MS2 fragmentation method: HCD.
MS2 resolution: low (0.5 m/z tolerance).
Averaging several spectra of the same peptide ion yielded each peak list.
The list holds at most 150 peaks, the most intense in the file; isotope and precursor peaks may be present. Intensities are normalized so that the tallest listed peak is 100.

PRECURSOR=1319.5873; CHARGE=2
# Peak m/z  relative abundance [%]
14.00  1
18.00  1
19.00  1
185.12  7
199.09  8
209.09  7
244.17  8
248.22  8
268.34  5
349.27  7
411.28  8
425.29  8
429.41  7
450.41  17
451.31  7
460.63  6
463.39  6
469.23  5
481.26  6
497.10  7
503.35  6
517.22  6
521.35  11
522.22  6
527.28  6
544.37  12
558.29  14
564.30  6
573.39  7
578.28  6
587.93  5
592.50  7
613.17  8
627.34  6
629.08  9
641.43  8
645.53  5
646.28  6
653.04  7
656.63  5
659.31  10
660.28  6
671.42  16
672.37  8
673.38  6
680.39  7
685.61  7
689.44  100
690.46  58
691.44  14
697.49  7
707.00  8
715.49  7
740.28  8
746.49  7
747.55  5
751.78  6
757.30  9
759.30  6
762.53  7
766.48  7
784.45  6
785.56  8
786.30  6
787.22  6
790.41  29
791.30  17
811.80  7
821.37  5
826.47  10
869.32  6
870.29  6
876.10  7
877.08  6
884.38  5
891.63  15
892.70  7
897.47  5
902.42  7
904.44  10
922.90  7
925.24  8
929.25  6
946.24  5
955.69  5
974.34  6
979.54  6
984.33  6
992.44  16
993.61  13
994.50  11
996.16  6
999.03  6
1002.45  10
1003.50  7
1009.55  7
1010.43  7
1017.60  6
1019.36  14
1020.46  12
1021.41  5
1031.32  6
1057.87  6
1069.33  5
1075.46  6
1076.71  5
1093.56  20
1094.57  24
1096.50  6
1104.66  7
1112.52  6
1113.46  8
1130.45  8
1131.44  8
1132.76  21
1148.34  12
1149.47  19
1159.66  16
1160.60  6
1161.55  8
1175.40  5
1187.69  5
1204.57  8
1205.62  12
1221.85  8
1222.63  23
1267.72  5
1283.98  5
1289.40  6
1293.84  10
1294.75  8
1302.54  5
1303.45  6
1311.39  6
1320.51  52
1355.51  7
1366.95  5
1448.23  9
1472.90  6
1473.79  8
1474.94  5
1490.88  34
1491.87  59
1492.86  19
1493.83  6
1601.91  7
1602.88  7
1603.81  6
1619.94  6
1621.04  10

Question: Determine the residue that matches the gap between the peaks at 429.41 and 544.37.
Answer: The two peaks differ by 114.96; this matches aspartate (D), residue mass 115.03.

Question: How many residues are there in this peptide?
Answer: 25 residues long.

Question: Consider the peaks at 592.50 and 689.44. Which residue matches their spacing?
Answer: The two peaks differ by 96.94; this matches proline (P), residue mass 97.05.

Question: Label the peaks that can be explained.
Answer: {"689.44": "y7", "690.46": "y7 13C", "1490.88": "y15", "790.41": "b7 or y8", "1093.56": "y11", "450.41": "y4", "992.44": "y10", "671.42": "y7-H2O", "891.63": "y9", "1019.36": "b9", "544.37": "b5", "1148.34": "b10", "521.35": "y5", "904.44": "b8", "1002.45": "b9-NH3", "659.31": "b6", "1221.85": "y12", "925.24": "y18 2+", "1131.44": "b10-NH3", "199.09": "b2", "248.22": "y2", "1130.45": "b10-H2O", "641.43": "b6-H2O", "411.28": "b4-H2O", "1473.79": "y15-NH3", "1003.50": "b9-NH3 13C", "349.27": "y3", "1601.91": "y16-H2O", "892.70": "y9 13C", "429.41": "b4", "592.50": "y6", "1472.90": "y15-H2O", "1619.94": "y16", "503.35": "y5-H2O", "1474.94": "y15-NH3 13C"}

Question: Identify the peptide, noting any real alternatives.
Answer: TPTEDDMNDEPTAQTTTTPAATTTK
How sure: 99%

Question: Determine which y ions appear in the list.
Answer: y2, y3, y4, y5, y6, y7, y9, y10, y11, y12, y15, y16 and y18.